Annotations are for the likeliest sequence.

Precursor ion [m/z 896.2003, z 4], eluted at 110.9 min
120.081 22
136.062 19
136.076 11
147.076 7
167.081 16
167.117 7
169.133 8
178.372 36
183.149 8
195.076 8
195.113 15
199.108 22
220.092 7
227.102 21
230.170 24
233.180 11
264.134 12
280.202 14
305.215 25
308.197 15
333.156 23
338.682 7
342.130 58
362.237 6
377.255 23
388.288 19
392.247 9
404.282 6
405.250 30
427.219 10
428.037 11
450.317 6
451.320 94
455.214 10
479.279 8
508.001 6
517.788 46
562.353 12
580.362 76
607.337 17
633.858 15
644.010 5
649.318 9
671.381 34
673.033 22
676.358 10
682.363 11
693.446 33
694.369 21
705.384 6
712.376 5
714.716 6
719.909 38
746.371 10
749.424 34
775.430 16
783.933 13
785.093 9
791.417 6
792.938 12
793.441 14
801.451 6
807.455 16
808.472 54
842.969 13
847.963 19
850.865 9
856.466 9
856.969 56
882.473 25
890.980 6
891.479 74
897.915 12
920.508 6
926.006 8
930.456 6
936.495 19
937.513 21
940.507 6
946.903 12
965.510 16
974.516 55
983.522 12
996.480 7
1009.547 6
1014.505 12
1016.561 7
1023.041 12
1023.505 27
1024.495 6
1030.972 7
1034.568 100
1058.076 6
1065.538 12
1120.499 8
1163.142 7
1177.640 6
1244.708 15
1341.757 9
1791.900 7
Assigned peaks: 1034.568 = y6+; 451.320 = y1+; 580.362 = y2+; 891.479 = b11-H3PO4++; 342.130 = int. PED; 856.969 = b10++; 808.472 = y4+; 517.788 = y6++; 719.909 = y10++; 749.424 = b8++; 671.381 = y9++; 693.446 = y3+; 405.250 = int. PPPL; 1023.505 = b13-H3PO4++; 305.215 = tag ion; 199.108 = int. PE-CO; 227.102 = int. PE; 694.369 = b4+; 937.513 = y5+; 847.963 = b10-H2O++; 936.495 = b6+; 607.337 = b3+; 807.455 = b5+; 195.113 = int. PP; 308.197 = int. PPL; 1244.708 = y8+; 793.441 = b9++ M+1; 783.933 = b9-H2O++; 562.353 = y2-H2O+; 1065.538 = b7+; 792.938 = b9++; 676.358 = b4-H2O+; 455.214 = int. LPED; 1341.757 = y9+; 649.318 = int. PPLPED; 392.247 = b1+; 479.279 = b2+; 167.117 = int. PP-CO; 1016.561 = y6-H2O+
Hits: {"[TMTpro]-SSQSLEEK[TMTpro]SQS[Phospho]PS[Phospho]PPPLPEDLEK[TMTpro]": 0.75, "[TMTpro]-SSQSLEEK[TMTpro]S[Phospho]QSPS[Phospho]PPPLPEDLEK[TMTpro]": 0.20}
Positional isomers that this scan does not fully resolve.
Protein's organism: Mus musculus
Neutral mass: 3580.772 Da

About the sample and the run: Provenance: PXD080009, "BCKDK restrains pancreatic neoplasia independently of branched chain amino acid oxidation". The sample was taken from Mus musculus. Proteins were digested with trypsin. Measured on Orbitrap Fusion Lumos (HCD).